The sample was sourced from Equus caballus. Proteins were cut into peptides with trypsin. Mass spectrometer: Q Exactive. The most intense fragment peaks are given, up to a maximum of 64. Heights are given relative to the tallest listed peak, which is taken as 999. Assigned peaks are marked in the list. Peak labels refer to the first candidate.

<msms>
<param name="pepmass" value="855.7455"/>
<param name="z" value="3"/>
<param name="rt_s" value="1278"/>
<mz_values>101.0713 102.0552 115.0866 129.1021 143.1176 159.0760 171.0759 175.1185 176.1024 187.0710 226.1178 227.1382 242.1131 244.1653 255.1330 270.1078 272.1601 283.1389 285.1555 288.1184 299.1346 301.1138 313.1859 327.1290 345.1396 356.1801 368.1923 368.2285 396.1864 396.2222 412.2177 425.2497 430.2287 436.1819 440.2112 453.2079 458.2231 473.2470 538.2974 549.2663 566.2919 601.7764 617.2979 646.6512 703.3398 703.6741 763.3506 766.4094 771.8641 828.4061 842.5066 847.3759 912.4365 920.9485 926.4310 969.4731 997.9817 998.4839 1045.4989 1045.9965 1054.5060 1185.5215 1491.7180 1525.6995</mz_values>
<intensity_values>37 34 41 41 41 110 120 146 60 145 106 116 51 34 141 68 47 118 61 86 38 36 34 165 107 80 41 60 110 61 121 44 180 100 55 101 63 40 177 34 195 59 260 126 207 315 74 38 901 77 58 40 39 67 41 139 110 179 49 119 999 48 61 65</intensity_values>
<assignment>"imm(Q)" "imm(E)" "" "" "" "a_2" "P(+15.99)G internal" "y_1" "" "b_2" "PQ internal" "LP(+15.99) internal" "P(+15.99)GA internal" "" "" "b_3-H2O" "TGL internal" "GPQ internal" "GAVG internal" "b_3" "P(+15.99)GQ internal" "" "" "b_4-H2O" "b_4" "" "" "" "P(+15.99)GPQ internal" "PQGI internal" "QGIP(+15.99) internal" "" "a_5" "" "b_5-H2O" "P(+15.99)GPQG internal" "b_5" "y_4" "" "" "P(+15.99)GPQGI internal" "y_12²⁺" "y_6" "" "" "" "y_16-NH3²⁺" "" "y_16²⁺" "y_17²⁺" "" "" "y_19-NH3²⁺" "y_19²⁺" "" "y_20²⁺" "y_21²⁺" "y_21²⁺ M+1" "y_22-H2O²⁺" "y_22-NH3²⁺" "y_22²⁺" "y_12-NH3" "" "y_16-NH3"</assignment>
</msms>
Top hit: GETGLP(+15.99)GPQGIP(+15.99)GAVGSP(+15.99)GRDGSP(+15.99)GQR 0.75; alternatively anything else 0.25